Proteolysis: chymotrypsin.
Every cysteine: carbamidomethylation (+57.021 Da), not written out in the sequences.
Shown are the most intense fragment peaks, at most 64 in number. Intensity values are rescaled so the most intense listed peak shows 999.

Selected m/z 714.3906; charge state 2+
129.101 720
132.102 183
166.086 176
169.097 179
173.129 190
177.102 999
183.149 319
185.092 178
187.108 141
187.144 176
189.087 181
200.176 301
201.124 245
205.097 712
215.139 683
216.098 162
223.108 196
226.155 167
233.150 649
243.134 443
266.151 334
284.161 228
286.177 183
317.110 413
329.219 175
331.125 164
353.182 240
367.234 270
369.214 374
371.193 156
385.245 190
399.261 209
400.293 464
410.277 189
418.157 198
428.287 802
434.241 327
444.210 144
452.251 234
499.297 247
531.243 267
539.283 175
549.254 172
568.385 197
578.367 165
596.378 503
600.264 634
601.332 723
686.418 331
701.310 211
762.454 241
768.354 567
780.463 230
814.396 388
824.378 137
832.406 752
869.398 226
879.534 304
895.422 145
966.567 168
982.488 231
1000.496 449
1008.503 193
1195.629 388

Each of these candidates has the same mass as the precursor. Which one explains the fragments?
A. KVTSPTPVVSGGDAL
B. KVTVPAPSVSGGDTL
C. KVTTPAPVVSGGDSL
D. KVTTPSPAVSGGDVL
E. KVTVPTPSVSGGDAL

Candidate B.

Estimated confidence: near certain, 99%
Peaks accounted for: {"428.287": "b4", "832.406": "y9", "215.139": "y2-H2O", "233.150": "y2", "596.378": "b6", "400.293": "a4", "1000.496": "y11", "317.110": "internal SGGD", "814.396": "y9-H2O", "1195.629": "b13", "369.214": "internal TVPA", "266.151": "internal PAP", "879.534": "b9", "200.176": "a2", "531.243": "y6-H2O", "762.454": "b8-H2O", "353.182": "internal PAPS", "452.251": "internal PAPSV", "982.488": "y11-H2O", "780.463": "b8", "284.161": "internal PSV", "568.385": "a6", "410.277": "b4-H2O", "132.102": "y1", "329.219": "b3", "539.283": "internal PAPSVS", "549.254": "y6", "966.567": "b10", "578.367": "b6-H2O", "331.125": "internal GGDT", "371.193": "internal PSVS", "444.210": "y5-H2O"}